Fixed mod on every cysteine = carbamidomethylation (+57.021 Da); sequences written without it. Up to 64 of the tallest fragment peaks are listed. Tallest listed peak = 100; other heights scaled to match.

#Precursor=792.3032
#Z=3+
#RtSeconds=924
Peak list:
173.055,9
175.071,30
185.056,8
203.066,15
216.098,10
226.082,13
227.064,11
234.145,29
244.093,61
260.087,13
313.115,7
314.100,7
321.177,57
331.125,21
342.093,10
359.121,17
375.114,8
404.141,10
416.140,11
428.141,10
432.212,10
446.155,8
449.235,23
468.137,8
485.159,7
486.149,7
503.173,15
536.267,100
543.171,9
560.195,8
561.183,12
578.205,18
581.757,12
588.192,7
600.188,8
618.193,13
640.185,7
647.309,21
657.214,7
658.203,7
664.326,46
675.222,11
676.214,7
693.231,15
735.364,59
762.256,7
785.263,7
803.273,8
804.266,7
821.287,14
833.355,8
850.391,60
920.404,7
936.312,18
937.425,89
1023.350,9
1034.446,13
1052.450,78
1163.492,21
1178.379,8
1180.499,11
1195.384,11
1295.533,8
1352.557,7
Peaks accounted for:
internal GD: 173.06
b2: 175.07
internal DS-18: 185.06
internal DS: 203.07
internal QS: 216.10
y2: 234.15
b3-18: 244.09
internal DSG: 260.09
y3: 321.18
b4-18: 331.13
internal DDQ: 359.12
internal DSGD: 375.11
internal SSND: 404.14
internal GDQD: 416.14
y4-17: 432.21
b5-17: 446.16
y4: 449.24
y5: 536.27
b6-18: 560.20
b6-17: 561.18
b6: 578.21
y11-18^2: 581.76
y6: 664.33
b7-18: 675.22
b7: 693.23
y7: 735.36
b8-18: 803.27
b8-17: 804.27
b8: 821.29
y8: 850.39
b9: 936.31
y9: 937.43
b10: 1023.35
y10-18: 1034.45
y10: 1052.45
b12-17: 1178.38
y11: 1180.50
y12: 1295.53
y13: 1352.56
Ranked matches: {"SSSSNDDQDSGDQDSDAQSQSSK": "99%"}
Monoisotopic mass: 2373.8913 Da
Protein match: UPAR/Ly6 domain-containing protein (RvY_17108-1, A0A1D1W1V6)
Neutral mass: 2373.888 Da
Order not shown by the fragments: S3-D6, S22-K23

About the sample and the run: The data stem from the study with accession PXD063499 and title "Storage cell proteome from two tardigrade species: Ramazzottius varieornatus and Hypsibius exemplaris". The study covers Ramazzottius varieornatus and Hypsibius exemplaris. Recorded for this sample: material: storage cells; treatment: starved 48 h. Enzymatic digestion was performed using trypsin. The mass spectrometer used was Orbitrap Exploris 480, with HCD as the fragmentation method.